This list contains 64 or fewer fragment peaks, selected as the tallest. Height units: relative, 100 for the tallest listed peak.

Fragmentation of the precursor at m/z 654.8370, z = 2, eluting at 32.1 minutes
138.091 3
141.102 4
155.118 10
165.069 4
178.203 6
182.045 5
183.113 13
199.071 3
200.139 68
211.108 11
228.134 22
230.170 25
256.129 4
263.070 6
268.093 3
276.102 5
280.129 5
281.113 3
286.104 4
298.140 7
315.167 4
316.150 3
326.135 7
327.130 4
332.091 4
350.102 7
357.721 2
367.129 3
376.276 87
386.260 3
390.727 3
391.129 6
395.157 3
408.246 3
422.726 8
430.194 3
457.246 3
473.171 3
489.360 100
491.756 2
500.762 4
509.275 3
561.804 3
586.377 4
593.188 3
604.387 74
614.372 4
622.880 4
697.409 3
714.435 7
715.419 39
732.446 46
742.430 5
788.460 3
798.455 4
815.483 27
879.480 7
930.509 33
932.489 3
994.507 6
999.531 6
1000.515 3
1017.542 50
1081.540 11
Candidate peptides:
- NLSDM(ox)QDLK(tmt) [0.99]
Molecular formula: C51[13C]4H94N13[15N]O20S
Error: +0.0 ppm
Bond coverage: 7 of 8
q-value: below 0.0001
Protein: ATP-binding cassette sub-family A member 6 (Abca6, Q8K441)
Location: 544-552
Organism: Mus musculus
Observed mass: 1307.659 Da
Ion assignments: 376.28 -> y1 | 489.36 -> y2 | 604.39 -> y3 | 732.45 -> y4 | 879.48 -> y5 | 994.51 -> y6 | 1081.54 -> y7 | 228.13 -> b2 | 315.17 -> b3 | 430.19 -> b4 | 586.38 -> y3-H2O | 714.44 -> y4-H2O | 715.42 -> y4-NH3 | 357.72 -> y4-H2O(2+) | 815.48 -> y5-CH4SO | 930.51 -> y6-CH4SO | 1017.54 -> y7-CH4SO | 211.11 -> b2-NH3 | 298.14 -> b3-NH3 | 200.14 -> a2 | 263.07 -> internal DM(ox) | 276.10 -> internal M(ox)Q | 316.15 -> internal LSD | 332.09 -> internal SDM(ox)-H2O | 350.10 -> internal SDM(ox) | 391.13 -> internal DM(ox)Q | 230.17 -> whole tag

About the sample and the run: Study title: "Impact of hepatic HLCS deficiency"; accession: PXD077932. Material from Mus musculus was analysed. Recorded for this sample: run type: fraction series; material: liver; genotype: Hlcs floxed; time: 24 h fasted; tmt mix: eGFP-injected control and iCre-injected Hlcs liver knockout; fraction: 3. The proteins were cleaved with trypsin. The spectra come from Orbitrap Fusion Lumos, and fragmentation was by HCD.